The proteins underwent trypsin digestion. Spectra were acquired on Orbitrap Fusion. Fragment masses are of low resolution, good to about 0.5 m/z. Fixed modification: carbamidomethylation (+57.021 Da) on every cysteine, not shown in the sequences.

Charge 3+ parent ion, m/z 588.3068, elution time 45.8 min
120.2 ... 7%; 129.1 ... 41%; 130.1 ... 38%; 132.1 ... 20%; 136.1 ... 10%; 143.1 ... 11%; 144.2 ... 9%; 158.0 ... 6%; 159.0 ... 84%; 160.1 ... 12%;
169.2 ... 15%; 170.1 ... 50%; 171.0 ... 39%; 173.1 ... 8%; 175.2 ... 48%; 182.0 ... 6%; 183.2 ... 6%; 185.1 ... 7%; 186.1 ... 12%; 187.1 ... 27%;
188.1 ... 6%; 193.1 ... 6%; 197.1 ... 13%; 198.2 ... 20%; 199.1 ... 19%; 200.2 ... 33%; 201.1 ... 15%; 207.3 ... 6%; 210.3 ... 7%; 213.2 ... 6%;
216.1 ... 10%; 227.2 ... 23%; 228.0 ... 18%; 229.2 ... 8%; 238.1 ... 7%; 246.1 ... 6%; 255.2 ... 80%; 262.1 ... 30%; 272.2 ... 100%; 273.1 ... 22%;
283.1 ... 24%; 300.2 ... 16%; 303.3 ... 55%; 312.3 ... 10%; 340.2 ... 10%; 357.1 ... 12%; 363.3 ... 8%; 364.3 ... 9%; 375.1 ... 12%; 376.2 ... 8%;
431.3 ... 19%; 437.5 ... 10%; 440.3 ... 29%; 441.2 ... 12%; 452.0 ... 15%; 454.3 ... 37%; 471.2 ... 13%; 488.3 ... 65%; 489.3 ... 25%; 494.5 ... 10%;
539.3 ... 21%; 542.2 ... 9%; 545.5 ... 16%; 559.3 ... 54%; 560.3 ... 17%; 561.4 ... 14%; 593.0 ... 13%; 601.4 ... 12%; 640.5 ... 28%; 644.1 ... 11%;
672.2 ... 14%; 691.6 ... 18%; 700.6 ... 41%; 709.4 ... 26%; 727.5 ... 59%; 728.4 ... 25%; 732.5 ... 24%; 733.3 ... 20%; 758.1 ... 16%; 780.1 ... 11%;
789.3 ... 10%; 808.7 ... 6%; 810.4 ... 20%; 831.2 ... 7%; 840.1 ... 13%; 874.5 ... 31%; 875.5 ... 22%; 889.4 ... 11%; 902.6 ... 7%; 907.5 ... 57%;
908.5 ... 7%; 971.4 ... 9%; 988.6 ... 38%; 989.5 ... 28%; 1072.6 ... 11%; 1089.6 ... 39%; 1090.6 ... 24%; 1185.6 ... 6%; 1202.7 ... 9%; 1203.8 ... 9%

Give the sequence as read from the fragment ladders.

The uncharged mass of the precursor at m/z 588.3068 (3+) is 1761.899 Da.

y ions, from the C-terminus, starting at water plus a proton (19.018):
y1 175.2: +156.2 = R
y2 303.3: +128.1 = K/Q
y3 440.3: +137.0 = H
y4 539.3: +99.0 = V
y5 640.5: +101.2 = T
y6 727.5: +87.0 = S
y7 874.5: +147.0 = F
y8 988.6: +114.1 = N
y9 1089.6: +101.0 = T
y10 1202.7: +113.1 = L/I
The whole peptide (MH+) lies 560.2 above the last y ion, matching unidentified residues

Start at 1.007 (a proton) and follow the b series from the N-terminus:
b2 300.2: +299.2 = a gap that fits L/I + W (order open)
b 889.4: +589.2 = unidentified residues

Across the two ladders, b 300.2 to the complement of y 1202.7: 261.0 = a gap that fits C(+57.02) + T, or F + N, or M(+15.99) + N (order open)

These singly charged ions give only part of the sequence: [gap 299.2][gap 261.0]LTNFSTVH(K/Q)R. L = Leu or Ile.

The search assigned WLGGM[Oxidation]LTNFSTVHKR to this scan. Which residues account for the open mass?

Gap 299.2 -> WL (299.163)
Gap 261.0 -> GGM[Oxidation] (261.078)
The peptide's calculated mass is 1761.898 Da.

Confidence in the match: confident, 99%
Annotated peaks: 120.2 is immonium F | 159.0 is immonium W | 175.2 is y1 | 272.2 is a2 | 300.2 is b2 | 303.3 is y2 | 364.3 is y6++ or y9+++ | 440.3 is y3 | 441.2 is y3 13C | 539.3 is y4 | 545.5 is y9++ | 640.5 is y5 | 727.5 is y6 | 728.4 is y6 13C | 732.5 is y13++ | 874.5 is y7 | 875.5 is y7 13C | 889.4 is b8 | 988.6 is y8 | 989.5 is y8 13C | 1072.6 is y9-NH3 | 1089.6 is y9 | 1090.6 is y9 13C | 1185.6 is y10-NH3 | 1202.7 is y10 | 1203.8 is y10 13C